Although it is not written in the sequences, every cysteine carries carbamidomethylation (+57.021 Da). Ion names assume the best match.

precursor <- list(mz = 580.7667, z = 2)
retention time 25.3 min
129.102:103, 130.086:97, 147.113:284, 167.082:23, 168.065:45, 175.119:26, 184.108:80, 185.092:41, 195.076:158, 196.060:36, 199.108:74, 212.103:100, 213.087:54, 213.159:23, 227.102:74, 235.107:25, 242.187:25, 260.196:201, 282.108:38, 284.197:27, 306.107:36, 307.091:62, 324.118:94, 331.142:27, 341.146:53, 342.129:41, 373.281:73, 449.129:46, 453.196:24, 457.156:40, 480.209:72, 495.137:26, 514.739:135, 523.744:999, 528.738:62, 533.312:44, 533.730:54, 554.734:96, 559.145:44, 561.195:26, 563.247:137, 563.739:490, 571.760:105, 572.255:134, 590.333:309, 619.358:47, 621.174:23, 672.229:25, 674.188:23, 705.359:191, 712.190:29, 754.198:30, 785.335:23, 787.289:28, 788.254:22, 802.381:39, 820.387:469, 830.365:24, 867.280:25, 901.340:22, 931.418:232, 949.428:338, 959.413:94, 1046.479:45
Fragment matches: 147.113 -> y1; 260.196 -> y2; 373.281 -> y3; 533.312 -> y4; 590.333 -> y5; 705.359 -> y6; 820.387 -> y7; 949.428 -> y8; 1046.479 -> y9; 523.744 -> y9^2+; 212.103 -> b2; 341.146 -> b3; 788.254 -> b7; 901.340 -> b8; 129.102 -> y1-H2O; 130.086 -> y1-NH3; 242.187 -> y2-H2O; 802.381 -> y7-H2O; 931.418 -> y8-H2O; 514.739 -> y9-H2O^2+; 195.076 -> b2-NH3; 324.118 -> b3-NH3; 184.108 -> a2; 571.760 -> prec-H2O^2+; 572.255 -> prec-NH3^2+; 199.108 -> int. PE-CO; 227.102 -> int. PE; 331.142 -> int. GCL; 342.129 -> int. PED; 457.156 -> int. PEDD
Proposed sequence: NPEDDGCLLK
Posterior probability: 99%
Mods: only the fixed ones
Elemental formula: C47H77N13O19S
Share of listed intensity explained: 71%
Bond coverage: 9 of 9
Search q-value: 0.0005
Observed mass: 1159.519 Da

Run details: MS/MS on Orbitrap Fusion ETD, fragmentation by HCD. The peptides are synthetic standards.